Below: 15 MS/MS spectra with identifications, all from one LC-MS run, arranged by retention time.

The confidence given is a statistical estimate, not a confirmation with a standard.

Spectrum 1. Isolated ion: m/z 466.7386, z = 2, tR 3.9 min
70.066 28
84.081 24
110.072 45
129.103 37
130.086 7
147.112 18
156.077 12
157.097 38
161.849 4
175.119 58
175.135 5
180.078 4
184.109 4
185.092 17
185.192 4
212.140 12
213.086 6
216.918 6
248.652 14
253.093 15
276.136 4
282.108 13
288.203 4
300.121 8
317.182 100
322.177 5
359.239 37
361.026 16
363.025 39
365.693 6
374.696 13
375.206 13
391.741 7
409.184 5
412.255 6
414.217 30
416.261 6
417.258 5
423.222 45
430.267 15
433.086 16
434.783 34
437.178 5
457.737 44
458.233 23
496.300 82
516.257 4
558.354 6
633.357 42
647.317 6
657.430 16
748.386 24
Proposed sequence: SPDHHALR (very strong)
Chemical formula: C39H61N15O12; Theoretical neutral mass: 931.4624 Da; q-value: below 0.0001; Protein match: nitric oxide dioxygenase (hmpA, Q0RFT4)
Fragment assignments:
ion	m/z
y1	175.12
y2	288.20
y3	359.24
y4	496.30
y4++	248.65
y5	633.36
y5++	317.18
y6	748.39
y6++	374.70
y7++	423.22
b2	185.09
b3	300.12
b4	437.18
y6-H2O++	365.69
y7-H2O++	414.22
b3-H2O	282.11
a2	157.10
a4	409.18
parent-H2O++	457.74
int PD	213.09
int DH	253.09
immonium P	70.07
immonium H	110.07

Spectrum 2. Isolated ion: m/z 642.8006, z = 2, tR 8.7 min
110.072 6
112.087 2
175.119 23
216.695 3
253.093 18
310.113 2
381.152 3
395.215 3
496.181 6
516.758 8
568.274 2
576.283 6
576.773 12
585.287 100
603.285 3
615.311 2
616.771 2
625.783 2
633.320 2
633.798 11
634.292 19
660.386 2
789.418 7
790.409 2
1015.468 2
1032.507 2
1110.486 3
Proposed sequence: DHGADEESIRR (very strong)
Chemical formula: C50H81N19O21; Theoretical neutral mass: 1283.5854 Da; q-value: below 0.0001; Protein match: Tyrosine specific protein phosphatase (FRAAL1993, Q0RP91)
Fragment assignments:
ion	m/z
y1	175.12
y5	660.39
y6	789.42
y6++	395.22
y9	1032.51
y9++	516.76
y10++	585.29
b2	253.09
b3	310.11
b4	381.15
b5	496.18
b10	1110.49
y10-H2O++	576.28
y10-NH3++	576.77
parent-H2O++	633.80
parent-NH3++	634.29
immonium H	110.07
immonium R-NH3	112.09

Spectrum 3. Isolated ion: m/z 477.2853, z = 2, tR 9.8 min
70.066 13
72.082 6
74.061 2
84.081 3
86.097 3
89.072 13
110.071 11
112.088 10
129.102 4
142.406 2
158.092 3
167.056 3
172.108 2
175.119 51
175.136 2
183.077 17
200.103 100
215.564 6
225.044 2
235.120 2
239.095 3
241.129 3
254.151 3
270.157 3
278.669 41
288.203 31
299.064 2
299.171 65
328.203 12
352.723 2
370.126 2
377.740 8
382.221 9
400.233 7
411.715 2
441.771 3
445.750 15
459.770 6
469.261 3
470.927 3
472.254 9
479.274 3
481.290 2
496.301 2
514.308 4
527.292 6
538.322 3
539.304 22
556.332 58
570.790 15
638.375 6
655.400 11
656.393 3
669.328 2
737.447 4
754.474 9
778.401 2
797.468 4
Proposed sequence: AQVVPAGRR (very strong)
Chemical formula: C40H72N16O11; Theoretical neutral mass: 952.5566 Da; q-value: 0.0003; Protein match: Phosphoribosylglycinamide formyltransferase (purN, Q0RRJ5)
Fragment assignments:
ion	m/z
y1	175.12
y5	556.33
y5++	278.67
y6	655.40
y6++	328.20
y7	754.47
y7++	377.74
y8++	441.77
b2	200.10
b3	299.17
y1-NH3	158.09
y5-NH3	539.30
y5-NH3++	270.16
y6-NH3	638.38
y7-NH3	737.45
b2-NH3	183.08
a2	172.11
int PAGR	382.22
immonium P	70.07
immonium V	72.08
immonium R-NH3	112.09

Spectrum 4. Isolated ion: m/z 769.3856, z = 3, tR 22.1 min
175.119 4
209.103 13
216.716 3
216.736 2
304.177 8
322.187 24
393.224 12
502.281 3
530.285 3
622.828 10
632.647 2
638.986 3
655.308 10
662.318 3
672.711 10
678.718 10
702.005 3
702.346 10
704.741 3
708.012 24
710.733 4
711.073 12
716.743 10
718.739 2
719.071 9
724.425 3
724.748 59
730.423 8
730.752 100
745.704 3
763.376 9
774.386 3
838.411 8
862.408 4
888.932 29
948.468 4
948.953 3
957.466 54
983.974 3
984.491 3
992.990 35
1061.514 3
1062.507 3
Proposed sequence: ALHAHTQTSDRIELAC(cam)GGGVGR (strong)
Chemical formula: C94H156N34O32S; Theoretical neutral mass: 2305.1346 Da; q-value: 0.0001; Protein match: Swiss Army Knife protein DSP-PTPase phosphatase domain-containing protein (FRAAL1620, Q0RQA1)
Fragment assignments:
ion	m/z
y1	175.12
y12++	622.83
y15++	774.39
y16++	838.41
y17++	888.93
y18++	957.47
y19++	992.99
y20++	1061.51
y20+++	708.01
y21+++	745.70
b3	322.19
b4	393.22
b5	530.29
b10	1062.51
y18-H2O++	948.47
y18-NH3++	948.95
y19-H2O++	983.97
b3-H2O	304.18
parent-H2O+++	763.38
int HA	209.10

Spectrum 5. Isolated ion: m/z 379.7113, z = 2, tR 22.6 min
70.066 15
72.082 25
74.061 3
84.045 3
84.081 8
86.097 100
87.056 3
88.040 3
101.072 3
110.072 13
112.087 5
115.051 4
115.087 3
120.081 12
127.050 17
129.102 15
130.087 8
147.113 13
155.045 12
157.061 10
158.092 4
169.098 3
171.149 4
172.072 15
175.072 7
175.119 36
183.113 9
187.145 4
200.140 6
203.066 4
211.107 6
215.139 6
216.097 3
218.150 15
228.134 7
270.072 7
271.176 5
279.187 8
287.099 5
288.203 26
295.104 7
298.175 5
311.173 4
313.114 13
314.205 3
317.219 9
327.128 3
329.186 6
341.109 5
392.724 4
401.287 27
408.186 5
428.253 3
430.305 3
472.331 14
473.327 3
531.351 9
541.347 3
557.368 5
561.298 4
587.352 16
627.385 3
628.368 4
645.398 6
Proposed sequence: GNDALLR (very strong)
Chemical formula: C31H55N11O11; Theoretical neutral mass: 757.4083 Da; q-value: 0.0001; Protein match: Chaperone protein DnaJ (dnaJ, Q0RP77)
Fragment assignments:
ion	m/z
y1	175.12
y2	288.20
y3	401.29
y5	587.35
b2	172.07
b3	287.10
y1-NH3	158.09
y2-NH3	271.18
b2-NH3	155.05
b3-NH3	270.07
b4-NH3	341.11
immonium L/I	86.10
immonium N	87.06
immonium D	88.04
immonium R-NH3	112.09
Likely co-fragmented peptide: LNTLVAK/2 at m/z 379.74, with y1 147.11, y2 218.15, b2 228.13, y3 317.22, y4 430.31, y5 531.35, y6 645.40

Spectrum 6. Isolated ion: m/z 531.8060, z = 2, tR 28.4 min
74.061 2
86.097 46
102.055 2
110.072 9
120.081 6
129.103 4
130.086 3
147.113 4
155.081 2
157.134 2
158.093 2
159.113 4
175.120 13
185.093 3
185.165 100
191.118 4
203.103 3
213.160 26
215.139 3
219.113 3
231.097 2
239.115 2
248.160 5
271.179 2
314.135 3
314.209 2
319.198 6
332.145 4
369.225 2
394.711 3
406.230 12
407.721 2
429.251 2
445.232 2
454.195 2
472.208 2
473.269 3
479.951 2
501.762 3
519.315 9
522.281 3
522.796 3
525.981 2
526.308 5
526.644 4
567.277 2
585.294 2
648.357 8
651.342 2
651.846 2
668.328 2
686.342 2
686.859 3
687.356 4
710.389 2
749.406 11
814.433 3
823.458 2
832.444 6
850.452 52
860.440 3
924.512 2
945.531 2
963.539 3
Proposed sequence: VITTELSATK (very strong)
Chemical formula: C46H83N11O17; Theoretical neutral mass: 1061.5968 Da; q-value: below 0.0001; Protein match: O-methyltransferase (FRAAL5598, Q0RE80)
Fragment assignments:
ion	m/z
y1	147.11
y2	248.16
y3	319.20
y4	406.23
y5	519.32
y6	648.36
y7	749.41
y8	850.45
y9	963.54
b2	213.16
b3	314.21
y1-H2O	129.10
y1-NH3	130.09
y8-H2O	832.44
y9-H2O	945.53
y9-H2O++	473.27
a2	185.17
parent-H2O++	522.80
int TT-H2O	185.09
int TT	203.10
int IT	215.14
int TE	231.10
int TTE-H2O	314.14
int TTE	332.15
int ITTE	445.23
immonium T	74.06
immonium L/I	86.10
immonium E	102.06

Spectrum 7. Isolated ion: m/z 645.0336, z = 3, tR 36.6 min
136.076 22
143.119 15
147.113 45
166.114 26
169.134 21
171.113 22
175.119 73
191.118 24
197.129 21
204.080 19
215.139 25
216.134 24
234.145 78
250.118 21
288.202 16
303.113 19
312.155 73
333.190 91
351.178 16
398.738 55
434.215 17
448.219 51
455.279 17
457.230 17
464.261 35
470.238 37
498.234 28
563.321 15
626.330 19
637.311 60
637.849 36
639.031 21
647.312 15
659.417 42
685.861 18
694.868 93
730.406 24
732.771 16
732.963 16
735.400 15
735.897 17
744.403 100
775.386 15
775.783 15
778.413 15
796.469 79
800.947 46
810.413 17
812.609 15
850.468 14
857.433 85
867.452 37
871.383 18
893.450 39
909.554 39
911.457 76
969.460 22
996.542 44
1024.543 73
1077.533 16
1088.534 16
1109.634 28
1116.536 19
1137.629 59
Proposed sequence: ELAREPGGTIIHNVIVSK (very strong)
Chemical formula: C85H145N25O26; Theoretical neutral mass: 1932.0793 Da; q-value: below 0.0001; Protein match: Phosphohexose mutases (manB, Q0RR89)
Fragment assignments:
ion	m/z
y1	147.11
y2	234.15
y7	796.47
y7++	398.74
y8	909.55
y8++	455.28
b8	810.41
b9	911.46
b10	1024.54
b11	1137.63
b12++	637.85
b13++	694.87
b14++	744.40
b15++	800.95
y2-H2O	216.13
b9-H2O	893.45
b13-H2O++	685.86
b14-H2O++	735.40
b14-NH3++	735.90
a2	215.14
a11	1109.63
parent-H2O+++	639.03
int HNV	351.18
int IHNV	464.26

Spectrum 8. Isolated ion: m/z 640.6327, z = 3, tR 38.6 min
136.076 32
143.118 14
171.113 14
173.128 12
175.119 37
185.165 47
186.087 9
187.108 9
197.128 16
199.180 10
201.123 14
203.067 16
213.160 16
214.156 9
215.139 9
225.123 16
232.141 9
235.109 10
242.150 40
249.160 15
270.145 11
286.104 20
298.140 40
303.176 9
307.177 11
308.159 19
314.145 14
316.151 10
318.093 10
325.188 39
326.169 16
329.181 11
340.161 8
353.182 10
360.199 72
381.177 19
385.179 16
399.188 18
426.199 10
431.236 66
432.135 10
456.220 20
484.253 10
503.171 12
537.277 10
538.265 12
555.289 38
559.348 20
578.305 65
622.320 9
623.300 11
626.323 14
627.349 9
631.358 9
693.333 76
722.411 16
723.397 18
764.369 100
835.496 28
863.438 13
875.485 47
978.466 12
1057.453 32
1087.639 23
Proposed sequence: AAGGQAVANSDDVADFAGAGR (very strong)
Chemical formula: C78H122N26O31; Theoretical neutral mass: 1918.8769 Da; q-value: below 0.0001; Protein match: Oxidoreductase (FRAAL3794, Q0RJ75)
Fragment assignments:
ion	m/z
y1	175.12
y2	232.14
y3	303.18
y4	360.20
y5	431.24
y6	578.31
y7	693.33
y8	764.37
y9	863.44
y10	978.47
b5	385.18
b6	456.22
b7	555.29
b8	626.32
b12	1057.45
b7-H2O	537.28
b7-NH3	538.27
int AV-CO	143.12
int AV	171.11
int GQ	186.09
int SD	203.07
int AVA	242.15
int AGGQ	314.15
int SDD	318.09
int NSDD	432.14

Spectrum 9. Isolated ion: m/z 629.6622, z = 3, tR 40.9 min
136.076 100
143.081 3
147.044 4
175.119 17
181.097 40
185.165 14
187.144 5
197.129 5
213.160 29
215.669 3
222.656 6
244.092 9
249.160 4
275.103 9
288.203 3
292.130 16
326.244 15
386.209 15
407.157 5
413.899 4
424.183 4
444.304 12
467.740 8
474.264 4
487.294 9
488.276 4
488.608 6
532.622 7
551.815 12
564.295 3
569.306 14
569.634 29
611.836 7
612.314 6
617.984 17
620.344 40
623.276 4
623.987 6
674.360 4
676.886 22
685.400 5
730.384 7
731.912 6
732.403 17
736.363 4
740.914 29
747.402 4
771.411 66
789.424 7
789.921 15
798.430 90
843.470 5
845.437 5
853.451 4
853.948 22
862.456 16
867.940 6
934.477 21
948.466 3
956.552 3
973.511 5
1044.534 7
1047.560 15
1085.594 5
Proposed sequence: YQDQLHELISTDRLR (very strong)
Chemical formula: C81H131N25O27; Theoretical neutral mass: 1885.9646 Da; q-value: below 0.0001; Protein match: methionine--tRNA ligase (metG, Q0RS10)
Fragment assignments:
ion	m/z
y1	175.12
y2	288.20
y3	444.30
y3++	222.66
y8++	487.29
y9++	551.82
y10++	620.34
y11++	676.89
y12++	740.91
y13++	798.43
y13+++	532.62
y14++	862.46
b2	292.13
b3	407.16
y6-NH3	730.38
y7-NH3	843.47
y8-NH3	956.55
y9-NH3	1085.59
y10-NH3++	611.84
y12-H2O++	731.91
y12-NH3++	732.40
y13-H2O++	789.42
y13-NH3++	789.92
y14-H2O++	853.45
y14-NH3++	853.95
b2-NH3	275.10
parent-NH3+++	623.99
int QD	244.09
immonium Y	136.08

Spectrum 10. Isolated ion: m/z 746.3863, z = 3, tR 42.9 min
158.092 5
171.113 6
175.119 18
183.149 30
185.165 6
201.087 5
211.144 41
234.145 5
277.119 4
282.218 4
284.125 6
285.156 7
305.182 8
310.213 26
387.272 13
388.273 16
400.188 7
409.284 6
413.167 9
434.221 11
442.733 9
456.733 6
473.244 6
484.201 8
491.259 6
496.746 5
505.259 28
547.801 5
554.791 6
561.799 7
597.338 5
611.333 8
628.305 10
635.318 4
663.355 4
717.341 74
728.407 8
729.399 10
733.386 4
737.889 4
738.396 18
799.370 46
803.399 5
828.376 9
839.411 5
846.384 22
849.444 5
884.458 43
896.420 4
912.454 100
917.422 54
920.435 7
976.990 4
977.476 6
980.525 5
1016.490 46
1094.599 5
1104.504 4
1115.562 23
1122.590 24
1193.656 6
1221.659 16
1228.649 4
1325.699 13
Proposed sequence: LREGGDNGLPLVVAEPDAEASK (very strong)
Chemical formula: C95H157N27O35; Theoretical neutral mass: 2236.1335 Da; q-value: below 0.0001; Protein match: Iron-sulfur cluster carrier protein (FRAAL6085, Q0RCW5)
Fragment assignments:
ion	m/z
y2	234.15
y3	305.18
y4	434.22
y5	505.26
y7	717.34
y8	846.38
y9	917.42
y10	1016.49
y11	1115.56
y12	1228.65
y13	1325.70
y13++	663.36
b6	628.31
b8	799.37
b8++	400.19
b9	912.45
b9++	456.73
b11	1122.59
b11++	561.80
b12	1221.66
b12++	611.33
y8-H2O	828.38
b10-NH3++	496.75
a9	884.46
a11	1094.60
a12	1193.66
int GL	171.11
int LP-CO	183.15
int AE	201.09
int LP	211.14
int PDA	284.13
int NGL	285.16
int PLV	310.21
int PLVV	409.28
int AEPD	413.17
int PDAEA	484.20

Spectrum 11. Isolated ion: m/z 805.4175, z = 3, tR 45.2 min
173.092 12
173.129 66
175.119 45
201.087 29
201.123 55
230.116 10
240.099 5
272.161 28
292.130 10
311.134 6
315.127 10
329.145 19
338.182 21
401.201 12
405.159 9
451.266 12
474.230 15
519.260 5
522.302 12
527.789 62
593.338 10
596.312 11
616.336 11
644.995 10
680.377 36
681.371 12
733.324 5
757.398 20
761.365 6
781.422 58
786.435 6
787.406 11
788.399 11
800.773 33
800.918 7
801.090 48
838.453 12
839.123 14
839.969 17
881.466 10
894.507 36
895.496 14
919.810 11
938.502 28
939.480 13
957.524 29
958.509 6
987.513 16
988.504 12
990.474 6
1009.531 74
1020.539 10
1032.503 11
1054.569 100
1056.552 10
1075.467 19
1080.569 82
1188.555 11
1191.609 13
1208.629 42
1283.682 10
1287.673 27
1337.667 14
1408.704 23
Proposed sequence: VTTTAGGAQSTGVTQPPMIAEAAVR (strong)
Chemical formula: C101H172N30O36S; Theoretical neutral mass: 2413.2271 Da; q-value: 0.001; Protein match: Mannosylglycerate hydrolase MGH1-like glycoside hydrolase domain-containing protein (FRAAL5698, Q0RDY6)
Fragment assignments:
ion	m/z
y1	175.12
y6	616.34
y9	957.52
y10	1054.57
y10++	527.79
y12	1283.68
b2	201.12
b9	787.41
b12	1032.50
a2	173.13
int TAG	230.12

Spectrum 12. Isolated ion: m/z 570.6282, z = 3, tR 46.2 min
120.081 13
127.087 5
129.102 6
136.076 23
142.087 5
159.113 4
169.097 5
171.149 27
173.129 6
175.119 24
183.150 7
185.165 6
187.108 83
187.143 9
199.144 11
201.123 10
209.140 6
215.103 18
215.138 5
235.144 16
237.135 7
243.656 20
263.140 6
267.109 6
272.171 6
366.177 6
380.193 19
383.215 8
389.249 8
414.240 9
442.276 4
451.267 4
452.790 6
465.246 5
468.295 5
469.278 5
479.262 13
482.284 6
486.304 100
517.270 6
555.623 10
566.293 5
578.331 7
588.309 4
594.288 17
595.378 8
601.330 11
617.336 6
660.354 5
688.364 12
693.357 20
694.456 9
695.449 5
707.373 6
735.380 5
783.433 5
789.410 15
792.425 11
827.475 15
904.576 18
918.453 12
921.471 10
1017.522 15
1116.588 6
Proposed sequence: DVLEHVVETSDPTLR (very strong)
Chemical formula: C73H120N20O27; Theoretical neutral mass: 1708.8632 Da; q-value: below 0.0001; Protein match: Membrane transport protein (Cation efflux) (FRAAL3261, Q0RKQ0)
Fragment assignments:
ion	m/z
y1	175.12
y3	389.25
y4	486.30
y4++	243.66
y5	601.33
y6	688.36
y7	789.41
y8	918.45
y9	1017.52
y10	1116.59
b2	215.10
b5	594.29
b6	693.36
b7	792.43
b8	921.47
y4-H2O	468.30
y4-NH3	469.28
y4-NH3++	235.14
a2	187.11
a5	566.29
int VV-CO	171.15
int TL-CO	187.14
int VV	199.14
int HV-CO	209.14
int TL	215.14
int HV	237.14
int EH	267.11
int EHV	366.18
int LEH	380.19
int EHVV	465.25
int VLEH	479.26

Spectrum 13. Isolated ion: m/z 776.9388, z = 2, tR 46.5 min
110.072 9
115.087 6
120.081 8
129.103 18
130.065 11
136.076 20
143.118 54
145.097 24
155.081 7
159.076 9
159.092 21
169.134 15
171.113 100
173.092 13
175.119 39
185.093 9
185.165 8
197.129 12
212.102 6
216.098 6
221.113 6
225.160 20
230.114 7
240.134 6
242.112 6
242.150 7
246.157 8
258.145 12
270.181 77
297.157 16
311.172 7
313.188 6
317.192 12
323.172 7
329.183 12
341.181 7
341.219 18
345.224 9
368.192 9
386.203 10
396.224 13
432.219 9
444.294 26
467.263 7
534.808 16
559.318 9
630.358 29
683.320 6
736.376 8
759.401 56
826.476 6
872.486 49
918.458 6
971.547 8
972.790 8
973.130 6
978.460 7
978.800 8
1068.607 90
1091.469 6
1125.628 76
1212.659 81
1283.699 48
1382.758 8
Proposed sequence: AVVASGPVLEADVVAR (very strong)
Chemical formula: C68H117N19O22; Theoretical neutral mass: 1551.8621 Da; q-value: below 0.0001; Protein match: Oxidoreductase (FRAAL2915, Q0RLP5)
Fragment assignments:
ion	m/z
y1	175.12
y2	246.16
y3	345.22
y4	444.29
y5	559.32
y6	630.36
y7	759.40
y8	872.49
y9	971.55
y10	1068.61
y10++	534.81
y11	1125.63
y12	1212.66
y13	1283.70
y14	1382.76
b2	171.11
b3	270.18
b4	341.22
b6-H2O	467.26
a2	143.12
int GP	155.08
int AS	159.08
int PV-CO	169.13
int PV	197.13
int ASG	216.10
int VAS-H2O	240.13
int SGP	242.11
int VAS	258.15
int SGPV	341.18

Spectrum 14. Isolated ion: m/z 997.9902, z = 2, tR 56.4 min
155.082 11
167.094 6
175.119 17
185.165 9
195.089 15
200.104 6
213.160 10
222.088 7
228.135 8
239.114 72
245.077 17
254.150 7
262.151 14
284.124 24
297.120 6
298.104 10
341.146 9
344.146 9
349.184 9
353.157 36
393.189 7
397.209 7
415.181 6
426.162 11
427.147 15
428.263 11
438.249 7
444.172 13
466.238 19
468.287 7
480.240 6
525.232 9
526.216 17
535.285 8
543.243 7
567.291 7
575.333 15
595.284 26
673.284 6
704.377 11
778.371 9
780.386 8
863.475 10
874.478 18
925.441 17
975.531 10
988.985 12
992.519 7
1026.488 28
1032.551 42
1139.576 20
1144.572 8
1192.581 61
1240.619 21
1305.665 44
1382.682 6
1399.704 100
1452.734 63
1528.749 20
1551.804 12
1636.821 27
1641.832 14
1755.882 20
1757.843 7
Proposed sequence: QADEVFLC(cam)GTGIEFGPVR (very strong)
Chemical formula: C88H135N23O28S; Theoretical neutral mass: 1993.9568 Da; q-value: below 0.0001; Protein match: Branched-chain amino acid aminotransferase (FRAAL4661, Q0RGT3)
Fragment assignments:
ion	m/z
y1	175.12
y4	428.26
y5	575.33
y6	704.38
y8	874.48
y9	975.53
y10	1032.55
y11	1192.58
y12	1305.67
y13	1452.73
y14	1551.80
b2	200.10
b4	444.17
b5	543.24
y17-NH3++	925.44
b3-H2O	297.12
b3-NH3	298.10
b4-H2O	426.16
b4-NH3	427.15
b5-H2O	525.23
b5-NH3	526.22
b6-NH3	673.28
parent-H2O++	988.99
int GPV	254.15
int DEV	344.15
int ADEV	415.18

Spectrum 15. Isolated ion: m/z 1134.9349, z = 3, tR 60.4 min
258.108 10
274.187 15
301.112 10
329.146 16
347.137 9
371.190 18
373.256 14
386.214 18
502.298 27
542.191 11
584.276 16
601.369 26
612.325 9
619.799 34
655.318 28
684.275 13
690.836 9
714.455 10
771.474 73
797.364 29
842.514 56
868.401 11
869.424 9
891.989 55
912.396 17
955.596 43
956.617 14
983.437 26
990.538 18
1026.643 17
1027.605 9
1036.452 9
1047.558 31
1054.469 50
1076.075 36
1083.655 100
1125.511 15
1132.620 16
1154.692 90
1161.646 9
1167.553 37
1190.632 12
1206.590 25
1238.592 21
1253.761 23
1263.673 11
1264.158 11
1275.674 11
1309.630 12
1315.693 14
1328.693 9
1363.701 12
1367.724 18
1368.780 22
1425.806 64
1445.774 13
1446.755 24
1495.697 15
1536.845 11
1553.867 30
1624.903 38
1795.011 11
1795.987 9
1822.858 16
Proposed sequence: LAADPDDVDAAIAAADLGIAQGDVAGALAGLVEVVR (very strong)
Chemical formula: C147H244N40O52; Theoretical neutral mass: 3401.7678 Da; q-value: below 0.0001; Protein match: Thioredoxin (FRAAL5903, Q0RDE1)
Fragment assignments:
ion	m/z
y2	274.19
y3	373.26
y4	502.30
y5	601.37
y6	714.46
y7	771.47
y8	842.51
y9	955.60
y10	1026.64
y11	1083.66
y12	1154.69
y13	1253.76
y14	1368.78
y15	1425.81
y16	1553.87
y17	1624.90
y19	1795.01
b4	371.19
b8	797.36
b9	912.40
b10	983.44
b11	1054.47
b12	1167.55
b13	1238.59
b14	1309.63
b16	1495.70
y16-NH3	1536.85
b11-H2O	1036.45
int AAD	258.11
int QGD	301.11
int AAAD	329.15

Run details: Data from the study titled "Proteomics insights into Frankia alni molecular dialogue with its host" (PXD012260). The biological material was derived from Frankia alni ACN14a. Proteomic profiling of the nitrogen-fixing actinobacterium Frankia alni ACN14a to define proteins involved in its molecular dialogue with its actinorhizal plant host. Cleavage enzyme: trypsin. Run on Q Exactive.